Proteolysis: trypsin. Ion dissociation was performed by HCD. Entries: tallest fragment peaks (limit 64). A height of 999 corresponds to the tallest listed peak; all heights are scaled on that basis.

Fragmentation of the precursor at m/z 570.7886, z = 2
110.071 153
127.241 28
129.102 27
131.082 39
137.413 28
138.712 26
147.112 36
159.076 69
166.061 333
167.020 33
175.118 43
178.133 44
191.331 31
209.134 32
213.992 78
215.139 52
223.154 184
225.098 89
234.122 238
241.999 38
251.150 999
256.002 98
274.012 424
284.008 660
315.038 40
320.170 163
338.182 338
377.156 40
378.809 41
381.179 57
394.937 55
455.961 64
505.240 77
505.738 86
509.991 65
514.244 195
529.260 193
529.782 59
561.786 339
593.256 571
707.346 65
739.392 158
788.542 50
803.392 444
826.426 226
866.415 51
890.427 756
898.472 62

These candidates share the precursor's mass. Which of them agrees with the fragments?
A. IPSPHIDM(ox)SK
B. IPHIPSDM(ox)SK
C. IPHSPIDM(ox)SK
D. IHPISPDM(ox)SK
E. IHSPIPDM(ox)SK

E, namely IHSPIPDM(ox)SK. The b and y ions that match come to 3 for A, 3 for B, 3 for C, 6 for D and 8 for E.

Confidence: 99%
Peak labels: y1 = 147.112; y3 = 381.179; y5 = 593.256; y7 = 803.392; y8 = 890.427; y9++ = 514.244; b2 = 251.150; b3 = 338.182; y1-H2O = 129.102; y5-CH4SO = 529.260; y7-CH4SO = 739.392; y8-CH4SO = 826.426; y9-H2O++ = 505.240; b3-H2O = 320.170; a2 = 223.154; parent-H2O++ = 561.786; int(HS) = 225.098; immonium H = 110.071; y9-H2O++ isotope = 505.738